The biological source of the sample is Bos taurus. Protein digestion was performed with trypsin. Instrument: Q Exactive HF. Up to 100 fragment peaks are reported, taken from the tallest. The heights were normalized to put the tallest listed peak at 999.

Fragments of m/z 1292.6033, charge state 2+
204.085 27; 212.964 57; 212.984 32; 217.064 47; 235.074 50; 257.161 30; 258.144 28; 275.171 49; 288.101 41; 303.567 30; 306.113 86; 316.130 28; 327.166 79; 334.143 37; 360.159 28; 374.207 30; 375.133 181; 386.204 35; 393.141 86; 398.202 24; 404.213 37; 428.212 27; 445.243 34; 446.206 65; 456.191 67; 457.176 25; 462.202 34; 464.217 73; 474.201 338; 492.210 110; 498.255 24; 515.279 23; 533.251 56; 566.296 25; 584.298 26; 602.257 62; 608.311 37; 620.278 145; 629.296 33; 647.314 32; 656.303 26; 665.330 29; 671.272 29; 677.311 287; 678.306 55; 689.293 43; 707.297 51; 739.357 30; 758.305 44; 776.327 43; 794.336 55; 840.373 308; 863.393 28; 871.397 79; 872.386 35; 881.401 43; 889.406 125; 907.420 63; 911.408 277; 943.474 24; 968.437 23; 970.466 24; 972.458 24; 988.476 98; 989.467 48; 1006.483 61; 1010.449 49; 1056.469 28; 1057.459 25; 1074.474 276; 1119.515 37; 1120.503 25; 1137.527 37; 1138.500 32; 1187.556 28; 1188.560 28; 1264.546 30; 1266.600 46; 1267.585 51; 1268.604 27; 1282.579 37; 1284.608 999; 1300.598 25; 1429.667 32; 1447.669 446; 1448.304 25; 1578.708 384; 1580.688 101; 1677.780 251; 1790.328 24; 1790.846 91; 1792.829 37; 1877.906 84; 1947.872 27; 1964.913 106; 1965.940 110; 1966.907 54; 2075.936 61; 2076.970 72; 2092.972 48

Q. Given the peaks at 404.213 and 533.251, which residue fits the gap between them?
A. The match is glutamate (E): gap 129.038, residue mass 129.043.

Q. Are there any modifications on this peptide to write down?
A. Yes, the peptide carries oxidation on M3.

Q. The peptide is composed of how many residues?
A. 23 residues in total.

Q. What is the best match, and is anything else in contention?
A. {"SAM[Oxidation]SVQSSLVMYPIYAYGSEEQK": "98%"}

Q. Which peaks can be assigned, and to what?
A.
275.17,y2
404.21,y3
533.25,y4
677.31,y6
840.37,y7
911.41,y8
1074.47,y9
1187.56,y10
1284.61,y11
1447.67,y12
1578.71,y13
1677.78,y14
1790.85,y15
1877.91,y16
2092.97,y18
306.11,b3
393.14,b4
492.21,b5
620.28,b6
707.30,b7
794.34,b8
907.42,b9
1006.48,b10
1137.53,b11
1300.60,b12
1964.91,b18
257.16,y2-H2O
258.14,y2-NH3
386.20,y3-H2O
1056.47,y9-H2O
1057.46,y9-NH3
1266.60,y11-H2O
1267.59,y11-NH3
1429.67,y12-H2O
2075.94,y18-NH3
288.10,b3-H2O
375.13,b4-H2O
428.21,b5-CH4SO
474.20,b5-H2O
602.26,b6-H2O
689.29,b7-H2O
776.33,b8-H2O
889.41,b9-H2O
988.48,b10-H2O
989.47,b10-NH3
1119.52,b11-H2O
1120.50,b11-NH3
1282.58,b12-H2O
1947.87,b18-NH3
464.22,a5
217.06,int M[Oxidation]S-H2O
235.07,int M[Oxidation]S
316.13,int M[Oxidation]SV-H2O
334.14,int M[Oxidation]SV
374.21,int YPI
445.24,int PIYA
462.20,int M[Oxidation]SVQ
608.31,int PIYAY
665.33,int PIYAYG
1188.56,y10 iso1

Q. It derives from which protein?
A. Glutaryl-CoA dehydrogenase, mitochondrial (GCDH, Q2KHZ9), residues 139 to 161.